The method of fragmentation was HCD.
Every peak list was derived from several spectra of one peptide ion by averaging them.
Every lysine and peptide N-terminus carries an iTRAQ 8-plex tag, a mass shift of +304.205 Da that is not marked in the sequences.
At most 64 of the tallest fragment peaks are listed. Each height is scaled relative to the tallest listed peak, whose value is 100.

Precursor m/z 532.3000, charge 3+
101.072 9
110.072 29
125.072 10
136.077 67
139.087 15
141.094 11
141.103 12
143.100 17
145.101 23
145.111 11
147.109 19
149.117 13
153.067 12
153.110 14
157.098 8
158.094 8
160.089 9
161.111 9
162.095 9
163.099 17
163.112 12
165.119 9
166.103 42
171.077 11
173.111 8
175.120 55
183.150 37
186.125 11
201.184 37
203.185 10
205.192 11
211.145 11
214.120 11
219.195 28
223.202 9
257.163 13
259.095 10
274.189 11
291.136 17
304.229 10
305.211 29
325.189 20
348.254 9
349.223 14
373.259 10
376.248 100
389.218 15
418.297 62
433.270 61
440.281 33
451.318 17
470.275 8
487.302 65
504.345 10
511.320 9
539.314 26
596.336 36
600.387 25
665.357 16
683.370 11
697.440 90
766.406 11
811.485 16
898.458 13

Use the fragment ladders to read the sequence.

In neutral form, the 3+ precursor at m/z 532.3000 has a mass of 1593.878 Da.

We read the y series from the C-terminus, starting from water plus a proton (19.018):
y1 175.120: +156.102 = R
y2 274.189: +99.069 = V
y3 373.259: +99.070 = V
y4 487.302: +114.043 = N
y5 600.387: +113.085 = L/I
y6 697.440: +97.053 = P
y7 811.485: +114.045 = N
Spacing between the final y ion and MH+: 783.40 = a gap that this step does not resolve

For the b series, read from the N-terminus and start from a proton (1.007):
b1 376.248: +375.241 = A with the terminal +304.21
b2 539.314: +163.066 = Y
b3 596.336: +57.022 = G
b4 683.370: +87.034 = S
b6 898.458: +215.088 = possibly N + T, or Q + S

Across the two ladders, b 683.370 to the complement of y 811.485: 101.04 = T

The peptide assignment is AYGSTNPINVVR, for which the calculated mass is 1593.878 Da. The steps do not tell L from I, so the letters chosen there are not shown by the ladders.

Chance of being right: 99%
Annotation: imm(Y) 136.077, y1-NH3 158.094, y1 175.120, internal PI-CO 183.150, internal NV-CO 186.125, internal PI 211.145, internal NV 214.120, y2-NH3 257.163, y2 274.189, tag ion 305.211, internal NPI 325.189, a1 348.254, y6²⁺ 349.223, y3 373.259, b1 376.248, y4-NH3 470.275, y4 487.302, a2 511.320, b2 539.314, b3 596.336, y5 600.387, b4-H2O 665.357, b4 683.370, y6 697.440, b5-H2O 766.406, y7 811.485, b6 898.458